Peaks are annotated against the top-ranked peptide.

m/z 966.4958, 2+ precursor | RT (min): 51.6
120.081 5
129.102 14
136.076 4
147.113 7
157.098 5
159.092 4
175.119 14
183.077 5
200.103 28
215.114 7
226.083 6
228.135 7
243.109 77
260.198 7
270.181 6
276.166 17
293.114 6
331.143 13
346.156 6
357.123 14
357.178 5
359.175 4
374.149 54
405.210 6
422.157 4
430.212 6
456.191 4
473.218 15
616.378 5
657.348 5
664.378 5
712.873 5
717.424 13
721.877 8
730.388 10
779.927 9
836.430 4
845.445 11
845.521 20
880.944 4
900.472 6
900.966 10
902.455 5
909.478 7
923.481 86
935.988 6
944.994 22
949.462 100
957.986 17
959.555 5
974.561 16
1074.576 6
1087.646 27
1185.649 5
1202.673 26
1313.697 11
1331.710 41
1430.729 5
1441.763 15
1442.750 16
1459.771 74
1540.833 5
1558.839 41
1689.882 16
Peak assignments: 243.109: b2, 1459.771: y12, 374.149: b3, 1331.710: y11, 1558.839: y13, 1087.646: y9, 1202.673: y10, 845.521: y7, 957.986: precursor-17^2+, 1442.750: y12-17, 1689.882: y14, 974.561: y8, 473.218: b4, 1441.763: y12-18, 357.123: b3-17, 129.102: y1-18, 717.424: y6, 1313.697: y11-18, 845.445: y14^2+, 730.388: y12^2+, 900.966: y15-17^2+, 779.927: y13^2+, 721.877: y12-17^2+, 909.478: y15^2+, 147.113: y1, 215.114: a2, 260.198: y2, 228.135: int VQ, 226.083: b2-17, 346.156: a3, 900.472: y15-18^2+, 1185.649: y10-17, 616.378: y5, 357.178: int VQE, 1540.833: y13-18, 359.175: int QMV, 456.191: b4-17
Putative IDs:
  [+43.0058]-AQMVQEDLEKTRAELK (0.99)
PTMs: carbamylation on the N-terminus
Formula: C80H138N24O29S
Mass error: -0.6 ppm
Share of listed intensity explained: 62%
Protein: Moesin (MSN, P26038)
Location: 449-464
Organism: Homo sapiens
Observed mass: 1930.977 Da
Order not fixed by the main ion series: R12-E14

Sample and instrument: Taxon: Homo sapiens. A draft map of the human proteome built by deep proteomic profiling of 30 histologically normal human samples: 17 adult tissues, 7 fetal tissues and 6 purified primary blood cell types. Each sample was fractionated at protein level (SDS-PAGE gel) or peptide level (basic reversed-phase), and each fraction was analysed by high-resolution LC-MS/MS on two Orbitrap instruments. Sample conditions: clinical group: histologically normal; time: adult; material: natural killer cells; extract: basic reversed-phase peptide fractionation; method: basic reversed-phase fractionation, LTQ Orbitrap Elite; fraction: 22. The proteins underwent trypsin digestion. Method used for fragmentation: HCD.